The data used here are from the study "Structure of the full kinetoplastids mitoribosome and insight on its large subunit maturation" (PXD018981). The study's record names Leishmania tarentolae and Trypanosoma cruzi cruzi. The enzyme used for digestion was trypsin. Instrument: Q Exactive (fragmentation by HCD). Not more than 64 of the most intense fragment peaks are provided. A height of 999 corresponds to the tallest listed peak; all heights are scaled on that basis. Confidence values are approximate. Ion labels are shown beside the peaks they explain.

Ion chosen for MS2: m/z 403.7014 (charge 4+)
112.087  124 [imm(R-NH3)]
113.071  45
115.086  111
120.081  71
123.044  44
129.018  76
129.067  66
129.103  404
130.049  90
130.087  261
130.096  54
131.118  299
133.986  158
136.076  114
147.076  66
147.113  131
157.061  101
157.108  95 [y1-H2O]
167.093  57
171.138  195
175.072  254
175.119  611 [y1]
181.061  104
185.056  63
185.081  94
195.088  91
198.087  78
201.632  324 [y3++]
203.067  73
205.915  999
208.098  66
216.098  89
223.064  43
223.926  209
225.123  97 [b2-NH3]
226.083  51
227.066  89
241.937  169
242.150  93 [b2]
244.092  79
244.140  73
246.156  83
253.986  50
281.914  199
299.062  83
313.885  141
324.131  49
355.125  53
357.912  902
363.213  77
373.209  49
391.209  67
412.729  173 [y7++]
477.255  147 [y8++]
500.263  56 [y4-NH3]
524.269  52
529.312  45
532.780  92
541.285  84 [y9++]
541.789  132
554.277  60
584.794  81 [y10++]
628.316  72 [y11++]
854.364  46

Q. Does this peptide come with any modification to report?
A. No modification to report.

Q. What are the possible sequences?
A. IQDSSQEGHIDARR - 99%